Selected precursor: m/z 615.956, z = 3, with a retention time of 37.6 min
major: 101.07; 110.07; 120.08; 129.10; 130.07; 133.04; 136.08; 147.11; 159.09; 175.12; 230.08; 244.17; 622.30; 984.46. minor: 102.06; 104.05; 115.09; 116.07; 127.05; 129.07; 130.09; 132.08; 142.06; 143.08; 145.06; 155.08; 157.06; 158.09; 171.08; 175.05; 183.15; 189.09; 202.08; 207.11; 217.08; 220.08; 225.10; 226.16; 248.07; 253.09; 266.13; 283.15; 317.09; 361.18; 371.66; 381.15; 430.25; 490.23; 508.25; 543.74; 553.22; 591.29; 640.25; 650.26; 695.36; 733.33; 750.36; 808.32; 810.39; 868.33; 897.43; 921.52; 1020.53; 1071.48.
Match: (+57.02)-DGWHSWPIDHQWPK - 0.65; alternatively D(+57.02)GWHSWPIDHQWPK - 0.05; alternatively none of these - 0.30
The fragments leave the site open.
Observed mass: 1844.846 Da
Annotated peaks under the best match:
mz,ion
110.07,imm. H
159.09,imm. W
129.10,y1-H2O
244.17,y2
147.11,y1
101.07,imm. Q
230.08,b2
130.09,y1-NH3
381.15,internal-DHQ
202.08,a2
226.16,y2-H2O
553.22,b4
207.11,y3-NH3 2+
145.06,a1
810.39,y6
640.25,b5
430.25,y3
591.29,internal-PIDHQ
695.36,y5
1020.53,y8
808.32,b6-H2O

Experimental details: Origin (species): Equus caballus. The proteins were cleaved with trypsin. Mass spectrometer: Q Exactive.